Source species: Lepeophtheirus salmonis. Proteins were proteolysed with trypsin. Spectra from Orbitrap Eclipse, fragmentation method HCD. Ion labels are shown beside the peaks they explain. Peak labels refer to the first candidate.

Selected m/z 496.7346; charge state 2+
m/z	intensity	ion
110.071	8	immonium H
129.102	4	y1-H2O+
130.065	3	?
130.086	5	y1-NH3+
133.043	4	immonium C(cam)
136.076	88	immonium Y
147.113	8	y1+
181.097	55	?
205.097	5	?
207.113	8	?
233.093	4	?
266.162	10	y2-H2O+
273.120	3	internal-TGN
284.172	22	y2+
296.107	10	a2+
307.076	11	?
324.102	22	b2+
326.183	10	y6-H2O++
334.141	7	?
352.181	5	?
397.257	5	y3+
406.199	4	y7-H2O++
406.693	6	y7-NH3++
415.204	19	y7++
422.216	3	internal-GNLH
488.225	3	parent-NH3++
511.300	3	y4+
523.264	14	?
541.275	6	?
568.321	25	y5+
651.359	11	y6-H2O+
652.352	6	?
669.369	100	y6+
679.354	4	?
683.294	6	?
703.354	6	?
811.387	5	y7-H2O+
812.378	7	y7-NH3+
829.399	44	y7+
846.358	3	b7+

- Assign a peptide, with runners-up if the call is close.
  YC[+57.0215]TGNLHK 99%

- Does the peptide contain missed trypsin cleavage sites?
  No site was missed.